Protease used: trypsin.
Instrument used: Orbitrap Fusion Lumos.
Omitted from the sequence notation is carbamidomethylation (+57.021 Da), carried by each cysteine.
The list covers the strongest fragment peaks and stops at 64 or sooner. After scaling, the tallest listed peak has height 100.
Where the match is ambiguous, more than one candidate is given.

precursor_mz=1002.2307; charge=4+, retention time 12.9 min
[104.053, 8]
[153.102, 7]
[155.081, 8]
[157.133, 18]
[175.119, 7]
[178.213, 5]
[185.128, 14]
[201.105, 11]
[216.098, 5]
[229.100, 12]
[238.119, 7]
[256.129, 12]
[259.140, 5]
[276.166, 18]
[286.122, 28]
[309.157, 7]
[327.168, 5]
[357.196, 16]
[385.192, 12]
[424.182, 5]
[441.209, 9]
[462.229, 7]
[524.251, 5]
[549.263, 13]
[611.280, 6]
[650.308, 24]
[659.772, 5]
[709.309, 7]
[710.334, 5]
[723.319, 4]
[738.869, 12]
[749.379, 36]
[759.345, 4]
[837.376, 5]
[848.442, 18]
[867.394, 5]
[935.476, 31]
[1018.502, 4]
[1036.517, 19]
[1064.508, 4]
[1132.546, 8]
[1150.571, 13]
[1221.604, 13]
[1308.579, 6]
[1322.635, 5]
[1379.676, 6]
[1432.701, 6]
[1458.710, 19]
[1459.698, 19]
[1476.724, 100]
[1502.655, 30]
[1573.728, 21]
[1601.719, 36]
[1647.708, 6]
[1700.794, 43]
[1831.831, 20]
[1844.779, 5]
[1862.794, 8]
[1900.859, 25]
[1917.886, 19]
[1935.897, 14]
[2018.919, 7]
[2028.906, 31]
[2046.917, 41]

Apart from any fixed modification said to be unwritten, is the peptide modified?
No, none.

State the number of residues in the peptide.
Residues: 39.

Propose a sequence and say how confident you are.
ALMGSFDDKVEDHGVVMSQPMGVVPGTANTSVVTSGETR
Confidence: firm
Competing matches: none

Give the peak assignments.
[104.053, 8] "imm(M)"
[153.102, 7] "?"
[155.081, 8] "PG internal"
[157.133, 18] "a2"
[175.119, 7] "y1"
[178.213, 5] "?"
[185.128, 14] "b2"
[201.105, 11] "PM-CO internal"
[216.098, 5] "SQ internal"
[229.100, 12] "PM internal"
[238.119, 7] "PGT-H2O internal"
[256.129, 12] "PGT internal"
[259.140, 5] "y2-NH3"
[276.166, 18] "y2"
[286.122, 28] "PMG internal"
[309.157, 7] "?"
[327.168, 5] "PGTA internal"
[357.196, 16] "?"
[385.192, 12] "PMGV internal"
[424.182, 5] "?"
[441.209, 9] "PGTAN internal"
[462.229, 7] "y4"
[524.251, 5] "b10-NH3 2+"
[549.263, 13] "y5"
[611.280, 6] "b17 3+"
[650.308, 24] "y6"
[659.772, 5] "?"
[709.309, 7] "?"
[710.334, 5] "?"
[723.319, 4] "b13 2+"
[738.869, 12] "y15 2+"
[749.379, 36] "y7"
[759.345, 4] "?"
[837.376, 5] "?"
[848.442, 18] "y8"
[867.394, 5] "?"
[935.476, 31] "y9"
[1018.502, 4] "y10-H2O"
[1036.517, 19] "y10"
[1064.508, 4] "b10"
[1132.546, 8] "y11-H2O"
[1150.571, 13] "y11"
[1221.604, 13] "y12"
[1308.579, 6] "b12"
[1322.635, 5] "y13"
[1379.676, 6] "y14"
[1432.701, 6] "?"
[1458.710, 19] "y15-H2O"
[1459.698, 19] "y15-NH3"
[1476.724, 100] "y15"
[1502.655, 30] "b14"
[1573.728, 21] "a15"
[1601.719, 36] "b15"
[1647.708, 6] "?"
[1700.794, 43] "b16"
[1831.831, 20] "b17"
[1844.779, 5] "?"
[1862.794, 8] "?"
[1900.859, 25] "b18-H2O"
[1917.886, 19] "?"
[1935.897, 14] "?"
[2018.919, 7] "a19"
[2028.906, 31] "b19-H2O"
[2046.917, 41] "b19"

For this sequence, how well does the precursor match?
The error is +0.5 ppm, given a calculated m/z of 1002.2302.

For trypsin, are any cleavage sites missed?
The enzyme failed to cut after K9, giving a count of 1.

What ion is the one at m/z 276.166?
The m/z 276.166 peak is y2, meaning the last 2 residues (TR), charge 1+.